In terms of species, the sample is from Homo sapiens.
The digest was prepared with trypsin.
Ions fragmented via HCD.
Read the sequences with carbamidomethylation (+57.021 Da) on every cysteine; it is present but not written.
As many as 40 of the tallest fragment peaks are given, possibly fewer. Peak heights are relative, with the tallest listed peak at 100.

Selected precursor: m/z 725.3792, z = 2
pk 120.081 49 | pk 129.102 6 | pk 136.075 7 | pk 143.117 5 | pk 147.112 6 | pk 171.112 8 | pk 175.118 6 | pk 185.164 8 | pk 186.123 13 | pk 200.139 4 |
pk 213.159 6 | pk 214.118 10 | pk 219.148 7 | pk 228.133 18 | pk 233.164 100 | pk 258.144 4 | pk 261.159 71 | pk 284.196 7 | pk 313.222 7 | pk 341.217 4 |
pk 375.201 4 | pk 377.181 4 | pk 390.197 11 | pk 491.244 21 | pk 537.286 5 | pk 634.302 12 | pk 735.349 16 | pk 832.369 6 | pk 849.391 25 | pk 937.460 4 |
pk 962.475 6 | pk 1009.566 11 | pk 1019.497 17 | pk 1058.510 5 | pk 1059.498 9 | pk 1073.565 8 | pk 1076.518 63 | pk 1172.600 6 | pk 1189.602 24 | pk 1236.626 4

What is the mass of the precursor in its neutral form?
1448.744 Da = 2 × (m/z − 1.00728).

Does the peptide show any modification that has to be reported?
Yes: deamidation on N7.

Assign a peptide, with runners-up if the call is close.
LFIGGLN[+0.9840]LETDEK (0.90)

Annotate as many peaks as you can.
120.081 imm. F; 129.102 y1-H2O; 143.117 int(IG-CO); 147.112 y1; 171.112 int(IG); 233.164 a2; 258.144 y2-H2O; 261.159 b2; 832.369 y7-NH3; 849.391 y7; 962.475 y8; 1019.497 y9; 1058.510 y10-H2O; 1059.498 y10-NH3; 1076.518 y10; 1189.602 y11

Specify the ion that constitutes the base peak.
Assignment for m/z 233.164: a2, i.e. the first 2 residues (LF), charge 1+, minus CO.

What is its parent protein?
RNA-binding motif protein, X-linked-like-2 (RBMXL2, O75526), residues 10 to 22.

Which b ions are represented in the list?
b2.

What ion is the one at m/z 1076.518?
Peak m/z 1076.518 -> y10: the last 10 residues (GGLNLETDEK), charge 1+.